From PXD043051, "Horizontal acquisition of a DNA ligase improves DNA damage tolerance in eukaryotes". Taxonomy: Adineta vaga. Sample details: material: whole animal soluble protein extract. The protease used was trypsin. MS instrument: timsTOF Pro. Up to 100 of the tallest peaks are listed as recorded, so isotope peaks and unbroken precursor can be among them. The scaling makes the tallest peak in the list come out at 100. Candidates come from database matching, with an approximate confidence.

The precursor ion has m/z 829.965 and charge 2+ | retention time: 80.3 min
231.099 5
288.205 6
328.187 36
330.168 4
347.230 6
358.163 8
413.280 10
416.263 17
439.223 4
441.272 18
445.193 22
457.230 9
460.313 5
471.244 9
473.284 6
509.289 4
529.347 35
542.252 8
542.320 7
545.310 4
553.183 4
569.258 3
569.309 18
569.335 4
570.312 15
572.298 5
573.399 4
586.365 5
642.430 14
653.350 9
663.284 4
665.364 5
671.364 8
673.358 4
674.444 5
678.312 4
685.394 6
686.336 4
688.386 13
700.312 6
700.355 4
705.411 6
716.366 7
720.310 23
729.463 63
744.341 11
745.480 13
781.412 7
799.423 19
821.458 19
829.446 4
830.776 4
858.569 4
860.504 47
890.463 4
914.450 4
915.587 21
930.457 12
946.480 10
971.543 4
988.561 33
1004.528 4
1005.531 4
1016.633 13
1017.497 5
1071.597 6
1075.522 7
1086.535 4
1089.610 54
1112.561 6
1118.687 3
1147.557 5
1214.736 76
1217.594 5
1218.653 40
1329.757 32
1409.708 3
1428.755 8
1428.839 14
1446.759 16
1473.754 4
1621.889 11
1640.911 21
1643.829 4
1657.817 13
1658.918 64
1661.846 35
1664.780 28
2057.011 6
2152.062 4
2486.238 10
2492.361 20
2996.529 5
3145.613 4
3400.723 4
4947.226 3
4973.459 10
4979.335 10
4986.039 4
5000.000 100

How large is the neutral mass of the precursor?
That works out to 1657.915 Da: (m/z − 1.00728) × 2.

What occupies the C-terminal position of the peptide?
It is arginine (R).

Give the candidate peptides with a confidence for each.
* VLDIETQMSIIQLR (99%)

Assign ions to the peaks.
288.205 y2+ +LR | 416.263 y3+ +Q | 529.347 y4+ +I | 642.430 y5+ +I | 729.463 y6+ +S | 860.504 y7+ +M | 988.561 y8+ +Q | 1089.610 y9+ +T | 545.310 y9++ | 1218.653 y10+ +E | 1446.759 y12+ +DI | 328.187 b3+ +VLD | 441.272 b4+ +I | 671.364 b6+ +ET | 799.423 b7+ +Q | 930.457 b8+ +M | 1017.497 b9+ +S | 971.543 y8-NH3+ | 1071.597 y9-H2O+ | 1428.755 y12-H2O+ | 653.350 b6-H2O+ | 781.412 b7-H2O+ | 1112.561 b10-H2O+ | 1658.918 precursor+ | 358.163 DIE internal | 471.244 LDIE internal

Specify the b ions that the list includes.
b3, b4, b6, b7, b8 and b9.

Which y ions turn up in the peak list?
y2, y3, y4, y5, y6, y7, y8, y9, y10 and y12.

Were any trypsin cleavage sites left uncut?
Zero.

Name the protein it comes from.
Metallo-beta-lactamase domain-containing protein (EDS130_LOCUS36468, A0A815LJ86, Adineta ricciae), residues 40 to 53.